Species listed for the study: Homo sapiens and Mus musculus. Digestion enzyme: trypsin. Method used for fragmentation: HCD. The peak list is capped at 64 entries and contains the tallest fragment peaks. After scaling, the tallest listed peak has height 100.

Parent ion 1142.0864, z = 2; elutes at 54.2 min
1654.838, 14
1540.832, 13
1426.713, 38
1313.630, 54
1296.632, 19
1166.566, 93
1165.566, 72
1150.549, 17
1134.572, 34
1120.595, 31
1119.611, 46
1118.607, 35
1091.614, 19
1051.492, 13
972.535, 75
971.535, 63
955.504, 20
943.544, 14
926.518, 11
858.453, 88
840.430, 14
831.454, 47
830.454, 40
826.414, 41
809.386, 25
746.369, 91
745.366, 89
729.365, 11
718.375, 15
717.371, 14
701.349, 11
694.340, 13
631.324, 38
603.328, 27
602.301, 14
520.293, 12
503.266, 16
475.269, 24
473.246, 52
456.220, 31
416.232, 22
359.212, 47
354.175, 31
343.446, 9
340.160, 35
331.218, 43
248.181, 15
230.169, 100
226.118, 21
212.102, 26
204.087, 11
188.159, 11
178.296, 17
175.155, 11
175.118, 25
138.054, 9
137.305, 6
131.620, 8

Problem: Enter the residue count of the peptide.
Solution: 18 residues long.

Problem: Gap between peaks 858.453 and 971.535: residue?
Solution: The spacing of 113.082 matches leucine or isoleucine (L/I), whose residue mass is 113.084.

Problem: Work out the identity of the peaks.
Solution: 175.118 y1, 473.246 y4, 729.365 y6, 826.414 y7, 1165.566 y10, 359.212 b1, 416.232 b2, 503.266 b3, 631.324 b4, 745.366 b5, 858.453 b6, 971.535 b7, 1118.607 b8, 456.220 y4-NH3, 809.386 y7-NH3, 1051.492 y9-NH3, 331.218 a1, 475.269 a3, 603.328 a4, 717.371 a5, 830.454 a6, 943.544 a7, 212.102 internal PN, 226.118 internal QP, 340.160 internal PNQ, 354.175 internal QPQ, 230.169 whole tag, 972.535 b7 isotope, 1119.611 b8 isotope, 1166.566 y10 isotope

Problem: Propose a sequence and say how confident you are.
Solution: [TMT6plex]-EGSQNLLFPNQPQQPNSR [99%]

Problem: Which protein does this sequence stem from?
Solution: Roundabout homolog 2 (ROBO2, Q9HCK4, Homo sapiens), residues 350 to 367 (not unique: other genes encoding it, 1).

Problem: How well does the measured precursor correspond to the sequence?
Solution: By calculation the m/z is 1142.0876, which means an error of -1.1 ppm.

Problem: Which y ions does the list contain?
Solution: y1, y4, y6, y7 and y10.